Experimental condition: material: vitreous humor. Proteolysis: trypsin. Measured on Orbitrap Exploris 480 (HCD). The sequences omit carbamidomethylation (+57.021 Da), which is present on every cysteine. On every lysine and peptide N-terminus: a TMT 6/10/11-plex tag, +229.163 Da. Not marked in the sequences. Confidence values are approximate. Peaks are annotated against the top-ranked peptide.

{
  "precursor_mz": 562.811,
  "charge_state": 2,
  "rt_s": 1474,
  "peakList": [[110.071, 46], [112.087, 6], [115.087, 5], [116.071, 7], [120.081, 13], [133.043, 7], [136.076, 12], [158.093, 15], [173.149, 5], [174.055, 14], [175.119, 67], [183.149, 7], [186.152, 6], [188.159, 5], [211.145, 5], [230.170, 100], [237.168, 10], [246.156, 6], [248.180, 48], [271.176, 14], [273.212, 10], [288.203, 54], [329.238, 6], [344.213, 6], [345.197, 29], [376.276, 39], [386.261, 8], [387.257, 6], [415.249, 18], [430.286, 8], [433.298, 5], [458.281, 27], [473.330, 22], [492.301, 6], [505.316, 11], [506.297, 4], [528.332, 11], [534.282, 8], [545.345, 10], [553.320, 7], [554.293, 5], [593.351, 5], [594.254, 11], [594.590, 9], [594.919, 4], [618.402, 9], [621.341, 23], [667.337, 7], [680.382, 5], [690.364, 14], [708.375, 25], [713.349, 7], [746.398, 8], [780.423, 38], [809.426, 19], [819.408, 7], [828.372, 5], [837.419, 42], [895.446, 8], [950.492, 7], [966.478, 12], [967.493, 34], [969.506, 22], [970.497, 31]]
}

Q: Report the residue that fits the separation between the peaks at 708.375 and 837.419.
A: The gap comes to 129.044. The residue that fits is glutamate (E), residue mass 129.043.

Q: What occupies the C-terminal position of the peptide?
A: Arginine (R).

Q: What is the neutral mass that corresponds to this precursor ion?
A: (m/z − 1.00728) × 2 = 1123.607 Da.

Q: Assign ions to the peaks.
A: y(1) (175.119), y(2) (288.203), y(5) (667.337), y(6) (780.423), b(1) (345.197), b(2) (458.281), b(3) (621.341), b(4) (708.375), b(5) (837.419), y(1)-NH3 (158.093), y(2)-NH3 (271.176), b(4)-H2O (690.364), b(5)-H2O (819.408), a(2) (430.286), a(3) (593.351), a(4) (680.382), a(5) (809.426), parent-NH3^2+ (554.293), imm(R-NH3) (112.087), imm(Y) (136.076), cleaved tag (230.170)

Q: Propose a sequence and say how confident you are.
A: DLYSELR - near certain

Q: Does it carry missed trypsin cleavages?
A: No missed cleavages.